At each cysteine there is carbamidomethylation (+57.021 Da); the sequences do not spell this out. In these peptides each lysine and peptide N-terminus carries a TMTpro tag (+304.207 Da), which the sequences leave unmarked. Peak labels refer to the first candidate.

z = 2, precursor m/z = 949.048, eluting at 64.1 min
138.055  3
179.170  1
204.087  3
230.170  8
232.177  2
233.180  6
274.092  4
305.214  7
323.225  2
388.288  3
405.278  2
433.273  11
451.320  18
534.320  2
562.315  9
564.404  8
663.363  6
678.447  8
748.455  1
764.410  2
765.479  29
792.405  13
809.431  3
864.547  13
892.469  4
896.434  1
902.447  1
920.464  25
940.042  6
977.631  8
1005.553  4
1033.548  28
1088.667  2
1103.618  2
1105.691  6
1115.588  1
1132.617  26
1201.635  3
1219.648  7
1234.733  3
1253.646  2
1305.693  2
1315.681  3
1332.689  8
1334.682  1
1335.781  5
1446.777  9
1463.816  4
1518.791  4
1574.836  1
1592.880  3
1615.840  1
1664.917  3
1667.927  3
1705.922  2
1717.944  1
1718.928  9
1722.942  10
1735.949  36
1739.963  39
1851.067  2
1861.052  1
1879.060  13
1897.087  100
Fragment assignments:
451.320,y1 +K
564.404,y2 +L
678.447,y3 +N
765.479,y4 +S
864.547,y5 +V
977.631,y6 +L
1105.691,y7 +Q
1234.733,y8 +E
1335.781,y9 +T
433.273,b1 +Q
562.315,b2 +E
663.363,b3 +T
792.405,b4 +E
920.464,b5 +Q
1033.548,b6 +L
1132.617,b7 +V
1219.648,b8 +S
1446.777,b10 +NL
748.455,y4-NH3
1088.667,y7-NH3
902.447,b5-H2O
1115.588,b7-NH3
1201.635,b8-H2O
1315.681,b9-H2O
405.278,a1
534.320,a2
764.410,a4
892.469,a5
1005.553,a6
940.042,p-H2O++
1897.087,p
305.214,tag ion
Best match: QETEQLVSNLK 0.99
PTMs: only the fixed ones
Calculated mass: 1896.0813 Da
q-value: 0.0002
Source protein: Unconventional myosin-Va (Myo5a, Q9QYF3)
Organism: Rattus norvegicus
Measured neutral mass: 1896.081 Da

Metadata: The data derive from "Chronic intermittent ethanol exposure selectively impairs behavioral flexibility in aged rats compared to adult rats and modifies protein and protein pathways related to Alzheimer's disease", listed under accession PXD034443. The material is from Rattus norvegicus. Recorded for this sample: material: hippocampus; time: aged (70 weeks old at start); tmt mix: ethanol gavage and water gavage rats; fraction: 24. The protease used was trypsin. Recorded on Q Exactive HF.